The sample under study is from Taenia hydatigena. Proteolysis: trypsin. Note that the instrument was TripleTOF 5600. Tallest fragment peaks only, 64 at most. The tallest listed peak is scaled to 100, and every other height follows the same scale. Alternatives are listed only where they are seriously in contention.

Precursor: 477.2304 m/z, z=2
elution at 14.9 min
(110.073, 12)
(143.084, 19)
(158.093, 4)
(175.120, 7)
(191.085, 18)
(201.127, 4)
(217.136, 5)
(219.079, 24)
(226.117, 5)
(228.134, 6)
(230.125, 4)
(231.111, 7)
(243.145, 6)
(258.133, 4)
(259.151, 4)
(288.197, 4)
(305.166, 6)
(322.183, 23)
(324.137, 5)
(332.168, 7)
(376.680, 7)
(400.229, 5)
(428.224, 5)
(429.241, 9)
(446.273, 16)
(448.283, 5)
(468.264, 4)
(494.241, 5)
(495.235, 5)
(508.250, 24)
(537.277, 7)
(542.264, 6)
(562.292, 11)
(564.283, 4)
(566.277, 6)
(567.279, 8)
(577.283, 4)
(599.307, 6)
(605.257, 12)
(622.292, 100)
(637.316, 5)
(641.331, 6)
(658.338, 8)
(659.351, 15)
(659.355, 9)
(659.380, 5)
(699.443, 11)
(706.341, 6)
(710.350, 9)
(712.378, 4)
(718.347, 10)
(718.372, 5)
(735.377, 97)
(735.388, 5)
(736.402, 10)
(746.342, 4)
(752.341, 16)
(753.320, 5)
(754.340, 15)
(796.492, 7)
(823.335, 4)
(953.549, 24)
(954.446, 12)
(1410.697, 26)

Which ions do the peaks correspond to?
[(175.120, "y1"), (322.183, "y2"), (508.250, "y4"), (622.292, "y5"), (735.377, "y6"), (219.079, "b2"), (332.168, "b3"), (158.093, "y1-NH3"), (605.257, "y5-NH3"), (718.347, "y6-NH3"), (191.085, "a2"), (228.134, "internal IN")]

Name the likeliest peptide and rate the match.
SMINGEFR
Match probability: 90%